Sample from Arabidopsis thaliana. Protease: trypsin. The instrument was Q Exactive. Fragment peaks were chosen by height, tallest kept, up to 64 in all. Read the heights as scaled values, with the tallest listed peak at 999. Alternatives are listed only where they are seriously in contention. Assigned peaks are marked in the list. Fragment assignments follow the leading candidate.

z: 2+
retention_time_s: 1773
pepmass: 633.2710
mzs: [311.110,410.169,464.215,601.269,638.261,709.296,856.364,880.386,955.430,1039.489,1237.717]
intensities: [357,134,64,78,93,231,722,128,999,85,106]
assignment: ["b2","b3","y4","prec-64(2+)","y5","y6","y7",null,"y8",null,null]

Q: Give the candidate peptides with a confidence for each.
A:
- YM[+15.9949]VFAC[+71.0371]SDSR: very likely, 90%